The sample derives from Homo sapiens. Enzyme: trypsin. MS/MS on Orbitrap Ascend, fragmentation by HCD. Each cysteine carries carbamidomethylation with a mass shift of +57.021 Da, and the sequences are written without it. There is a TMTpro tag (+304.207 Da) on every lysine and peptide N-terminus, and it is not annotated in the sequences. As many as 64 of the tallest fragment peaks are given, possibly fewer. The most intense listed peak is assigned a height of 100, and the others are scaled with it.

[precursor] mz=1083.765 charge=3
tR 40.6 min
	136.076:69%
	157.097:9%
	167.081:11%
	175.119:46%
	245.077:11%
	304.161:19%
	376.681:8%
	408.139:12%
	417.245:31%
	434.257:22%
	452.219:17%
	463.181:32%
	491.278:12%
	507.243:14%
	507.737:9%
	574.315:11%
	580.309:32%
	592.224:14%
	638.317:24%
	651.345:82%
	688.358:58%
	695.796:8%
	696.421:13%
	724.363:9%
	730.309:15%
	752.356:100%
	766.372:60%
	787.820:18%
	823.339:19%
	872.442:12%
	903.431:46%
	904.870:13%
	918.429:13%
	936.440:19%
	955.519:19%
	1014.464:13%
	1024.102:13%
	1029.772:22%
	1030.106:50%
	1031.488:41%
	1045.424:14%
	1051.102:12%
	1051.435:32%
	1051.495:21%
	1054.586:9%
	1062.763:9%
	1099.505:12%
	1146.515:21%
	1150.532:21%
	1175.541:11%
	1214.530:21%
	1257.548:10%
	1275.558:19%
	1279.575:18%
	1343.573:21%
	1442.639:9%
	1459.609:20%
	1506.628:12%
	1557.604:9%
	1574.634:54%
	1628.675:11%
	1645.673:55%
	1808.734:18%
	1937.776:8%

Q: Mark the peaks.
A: 175.119 y1+, 304.161 y2+, 417.245 y3+, 580.309 y4+, 651.345 y5+, 766.372 y6+, 903.431 y7+, 452.219 y7++, 1031.488 y8+, 1146.515 y9+, 1275.558 y10+, 695.796 y11++, 434.257 b1+, 491.278 b2+, 638.317 b3+, 752.356 b4+, 936.440 b6+, 1099.505 b7+, 1214.530 b8+, 1343.573 b9+, 1506.628 b10+, 1014.464 y8-NH3+, 507.243 y8-H2O++, 507.737 y8-NH3++, 1257.548 y10-H2O+, 1459.609 y12-H3PO4+, 730.309 y12-H3PO4++, 1574.634 y13-H3PO4+, 787.820 y13-H3PO4++, 1645.673 y14-H3PO4+, 823.339 y14-H3PO4++, 1808.734 y15-H3PO4+, 904.870 y15-H3PO4++, 1937.776 y16-H3PO4+, 574.315 b3-CH4SO+, 688.358 b4-CH4SO+, 872.442 b6-CH4SO+, 918.429 b6-H2O+, 1150.532 b8-CH4SO+, 1279.575 b9-CH4SO+, 1442.639 b10-CH4SO+, 724.363 a4+, 1051.102 precursor-H3PO4+++, 245.077 internal DE, 408.139 internal YDE, 463.181 internal PSYD, 592.224 internal PSYDE, 136.076 imm. Y, 1051.435 precursor-H3PO4+++ 13C

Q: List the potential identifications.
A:
1) EGM[+15.9949]NPSYDEYADS[+79.9663]DEDQHDAYLER (99%)

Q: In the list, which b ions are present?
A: b1, b2, b3, b4, b6, b7, b8, b9 and b10.

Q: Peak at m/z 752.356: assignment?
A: m/z 752.356 is assigned as b4+, that is, the first 4 residues (EGMN), charge 1+.

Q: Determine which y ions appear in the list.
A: y1, y2, y3, y4, y5, y6, y7, y8, y9, y10 and y11.